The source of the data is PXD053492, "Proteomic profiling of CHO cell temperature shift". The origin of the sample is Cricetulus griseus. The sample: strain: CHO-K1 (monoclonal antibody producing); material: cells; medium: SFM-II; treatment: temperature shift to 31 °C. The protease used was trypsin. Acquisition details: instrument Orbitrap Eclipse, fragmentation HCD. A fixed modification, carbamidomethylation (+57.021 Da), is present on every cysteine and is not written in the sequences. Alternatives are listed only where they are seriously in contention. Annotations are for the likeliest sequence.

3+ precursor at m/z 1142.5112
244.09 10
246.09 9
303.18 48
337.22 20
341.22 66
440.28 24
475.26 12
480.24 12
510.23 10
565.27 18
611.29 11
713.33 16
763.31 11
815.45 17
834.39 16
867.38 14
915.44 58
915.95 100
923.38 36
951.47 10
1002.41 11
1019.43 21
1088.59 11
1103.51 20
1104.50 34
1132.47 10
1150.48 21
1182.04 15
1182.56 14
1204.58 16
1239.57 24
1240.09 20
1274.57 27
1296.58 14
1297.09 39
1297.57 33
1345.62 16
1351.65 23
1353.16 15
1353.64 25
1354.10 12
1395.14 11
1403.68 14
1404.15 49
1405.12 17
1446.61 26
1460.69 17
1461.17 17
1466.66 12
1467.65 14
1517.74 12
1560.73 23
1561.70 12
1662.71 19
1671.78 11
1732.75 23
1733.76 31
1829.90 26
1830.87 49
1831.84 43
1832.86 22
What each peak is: 480.24 y4, 611.29 y5, 1103.51 y9, 1204.58 y10, 1351.65 y11, 1466.66 y12, 1830.87 y16, 915.95 y16^2, 951.47 y17^2, 1239.57 y22^2, 1297.09 y23^2, 1353.64 y24^2, 1104.50 y29^3, 1019.43 b9, 1150.48 b10, 1002.41 b9-NH3, 1132.47 b10-H2O, 1467.65 y12+i
Best hit: NPTDEYLDAMMNEAPGPIN(+0.98)FTMFLTMFGEK (favoured)
Observed mass: 3424.512 Da